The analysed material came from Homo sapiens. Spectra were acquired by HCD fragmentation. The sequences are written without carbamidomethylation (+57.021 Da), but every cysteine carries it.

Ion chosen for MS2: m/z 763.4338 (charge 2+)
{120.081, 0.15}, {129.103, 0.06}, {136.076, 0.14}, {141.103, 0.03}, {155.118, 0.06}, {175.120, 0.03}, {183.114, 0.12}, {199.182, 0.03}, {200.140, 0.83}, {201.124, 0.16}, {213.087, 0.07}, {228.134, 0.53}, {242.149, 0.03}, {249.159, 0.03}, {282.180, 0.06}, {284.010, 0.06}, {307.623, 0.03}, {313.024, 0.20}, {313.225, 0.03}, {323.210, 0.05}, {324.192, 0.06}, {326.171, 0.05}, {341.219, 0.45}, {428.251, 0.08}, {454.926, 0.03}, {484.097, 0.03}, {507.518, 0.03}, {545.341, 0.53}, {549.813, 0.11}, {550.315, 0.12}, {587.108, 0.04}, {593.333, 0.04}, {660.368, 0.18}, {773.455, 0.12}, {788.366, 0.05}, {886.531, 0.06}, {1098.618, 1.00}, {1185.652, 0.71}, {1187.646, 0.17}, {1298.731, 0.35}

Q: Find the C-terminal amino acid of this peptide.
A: Arginine, R.

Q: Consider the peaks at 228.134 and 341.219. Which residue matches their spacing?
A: It works out to 113.085, which fits leucine or isoleucine (L/I) (residue mass 113.084).

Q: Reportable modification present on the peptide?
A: No modifications to list.

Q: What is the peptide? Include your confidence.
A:
- NLLSPDLIDGVLTR: 99%

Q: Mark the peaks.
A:
  175.120 y1
  183.114 int LS-H2O
  200.140 a2
  201.124 int LS
  213.087 int PD
  228.134 b2
  313.225 a3
  323.210 b3-H2O
  324.192 b3-NH3
  326.171 int PDL
  341.219 b3
  428.251 b4
  545.341 y5
  549.813 y10(2+)
  550.315 y10(2+)+i
  593.333 y11(2+)
  660.368 y6
  773.455 y7
  886.531 y8
  1098.618 y10
  1185.652 y11
  1298.731 y12

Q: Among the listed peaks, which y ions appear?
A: y1, y5, y6, y7, y8, y10, y11 and y12.

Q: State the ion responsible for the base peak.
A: What appears at m/z 1098.618 is y10, namely the last 10 residues (PDLIDGVLTR), charge 1+.

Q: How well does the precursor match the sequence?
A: Calculated m/z 763.4329 implies an error of +1.2 ppm.